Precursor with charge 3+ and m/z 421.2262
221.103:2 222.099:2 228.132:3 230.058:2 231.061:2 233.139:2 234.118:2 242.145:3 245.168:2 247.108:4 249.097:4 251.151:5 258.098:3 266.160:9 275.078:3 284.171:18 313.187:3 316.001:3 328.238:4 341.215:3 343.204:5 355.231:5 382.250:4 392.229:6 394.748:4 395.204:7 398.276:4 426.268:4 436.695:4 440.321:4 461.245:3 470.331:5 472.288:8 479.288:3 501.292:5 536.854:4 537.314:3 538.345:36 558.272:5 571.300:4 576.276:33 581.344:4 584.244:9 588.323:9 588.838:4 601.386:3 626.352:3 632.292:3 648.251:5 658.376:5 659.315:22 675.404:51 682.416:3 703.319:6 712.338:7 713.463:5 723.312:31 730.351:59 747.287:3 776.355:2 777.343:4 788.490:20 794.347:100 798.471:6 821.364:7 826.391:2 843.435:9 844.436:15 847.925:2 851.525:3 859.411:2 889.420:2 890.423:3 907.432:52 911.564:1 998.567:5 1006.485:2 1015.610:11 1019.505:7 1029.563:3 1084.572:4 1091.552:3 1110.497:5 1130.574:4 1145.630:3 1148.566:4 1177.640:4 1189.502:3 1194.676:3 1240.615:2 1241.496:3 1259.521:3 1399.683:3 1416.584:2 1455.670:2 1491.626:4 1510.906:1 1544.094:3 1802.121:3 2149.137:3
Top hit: LGALIAM[+15.9949]YEHK
Certainty: 0.99
Also possible: none
Molecular formula: C57H92N14O16S | Mass error: +2.5 ppm | Source protein: Glucose-6-phosphate isomerase (Gpi, P06745) | Organism: Mus musculus | Measured neutral mass: 1260.657 Da | Specificity: one end was not made by the enzyme
Peak assignments:
284.171 y(2)+
576.276 y(4)+
723.312 y(5)+
794.347 y(6)+
907.432 y(7)+
1091.552 y(9)+
1148.566 y(10)+
242.145 b(3)+
355.231 b(4)+
558.272 b(10)++
266.160 y(2)-H2O+
395.204 y(3)-H2O+
659.315 y(5)-CH4SO+
730.351 y(6)-CH4SO+
843.435 y(7)-CH4SO+
889.420 y(7)-H2O+
1084.572 y(10)-CH4SO+
1130.574 y(10)-H2O+

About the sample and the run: Organism: Mus musculus. Sample details: treatment: proximity-dependent biotinylation of Lima1 interactors; extract: anti-biotin antibody enrichment of biotinylated peptides. Peptides were produced with trypsin as the protease. The measurements were made on timsTOF Pro. Charge deconvolution was applied to those fragments whose charge was readable.